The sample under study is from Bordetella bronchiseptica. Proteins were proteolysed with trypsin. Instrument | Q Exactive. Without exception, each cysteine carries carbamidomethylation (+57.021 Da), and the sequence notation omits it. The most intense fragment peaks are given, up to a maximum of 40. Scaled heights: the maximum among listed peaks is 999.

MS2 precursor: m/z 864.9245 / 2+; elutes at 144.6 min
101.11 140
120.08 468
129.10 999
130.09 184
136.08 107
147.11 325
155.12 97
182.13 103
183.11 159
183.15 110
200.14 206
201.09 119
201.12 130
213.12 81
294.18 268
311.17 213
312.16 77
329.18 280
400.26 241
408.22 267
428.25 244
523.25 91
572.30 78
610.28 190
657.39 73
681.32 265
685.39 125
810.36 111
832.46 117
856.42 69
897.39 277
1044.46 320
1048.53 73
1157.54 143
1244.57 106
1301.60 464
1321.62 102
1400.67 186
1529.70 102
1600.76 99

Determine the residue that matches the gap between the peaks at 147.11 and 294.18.
The separation is 147.07, consistent with phenylalanine (F) at residue mass 147.07.

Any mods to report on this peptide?
No, nothing to report.

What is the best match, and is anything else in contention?
KAEVGSLFSEASDNFK (firm)

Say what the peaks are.
a1 101.11; imm(F) 120.08; y1-H2O 129.10; y1-NH3 130.09; y1 147.11; b2-H2O 182.13; b2-NH3 183.11; b2 200.14; int AE 201.09; int SL 201.12; y2 294.18; b3-H2O 311.17; b3-NH3 312.16; b3 329.18; a4 400.26; y3 408.22; b4 428.25; y4 523.25; b6 572.30; y5 610.28; a7 657.39; y6 681.32; b7 685.39; y7 810.36; b8 832.46; y8 897.39; y9 1044.46; b10 1048.53; y10 1157.54; y11 1244.57; y12 1301.60; b13 1321.62; y13 1400.67; y14 1529.70; y15 1600.76

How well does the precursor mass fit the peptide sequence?
Theoretical m/z 864.9256; mass error -1.3 ppm.

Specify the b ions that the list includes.
b2, b3, b4, b6, b7, b8, b10 and b13.

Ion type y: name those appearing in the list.
y1, y2, y3, y4, y5, y6, y7, y8, y9, y10, y11, y12, y13, y14 and y15.